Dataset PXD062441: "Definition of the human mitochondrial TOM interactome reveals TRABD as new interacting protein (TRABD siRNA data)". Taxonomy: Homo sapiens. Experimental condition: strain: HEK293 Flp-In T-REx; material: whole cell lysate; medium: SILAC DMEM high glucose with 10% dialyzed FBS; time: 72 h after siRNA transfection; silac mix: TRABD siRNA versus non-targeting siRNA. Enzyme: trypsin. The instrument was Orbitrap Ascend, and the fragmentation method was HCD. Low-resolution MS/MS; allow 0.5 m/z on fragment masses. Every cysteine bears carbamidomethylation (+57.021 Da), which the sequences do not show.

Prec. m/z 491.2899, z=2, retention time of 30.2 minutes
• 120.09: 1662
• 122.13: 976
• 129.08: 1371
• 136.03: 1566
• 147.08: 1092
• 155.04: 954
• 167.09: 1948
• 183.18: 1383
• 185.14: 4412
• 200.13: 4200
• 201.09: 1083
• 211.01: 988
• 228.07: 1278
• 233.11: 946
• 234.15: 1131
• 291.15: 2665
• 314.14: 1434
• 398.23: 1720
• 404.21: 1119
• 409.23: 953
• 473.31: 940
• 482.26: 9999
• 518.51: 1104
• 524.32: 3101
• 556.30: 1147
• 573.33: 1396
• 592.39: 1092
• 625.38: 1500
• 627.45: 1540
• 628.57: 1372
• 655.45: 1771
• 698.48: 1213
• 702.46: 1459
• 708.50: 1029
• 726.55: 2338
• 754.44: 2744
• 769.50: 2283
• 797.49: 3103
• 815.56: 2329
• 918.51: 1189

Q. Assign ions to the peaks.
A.
| m/z | ion |
|---|---|
| 482.26 | prec-H2O++ |
| 185.14 | y1 |
| 797.49 | b7 |
| 726.55 | b6 |
| 815.56 | y7 |
| 769.50 | a7 |
| 167.09 | y1-H2O |
| 655.45 | b5 |
| 120.09 | imm F |
| 627.45 | a5 |
| 702.46 | y6 |
| 573.33 | y5 |
| 698.48 | a6 |
| 556.30 | b4 |
| 708.50 | b6-H2O |
| 409.23 | b3 |

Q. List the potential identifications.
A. R[+10.0083]LEFVAAR[+10.0083] (prob. 99%)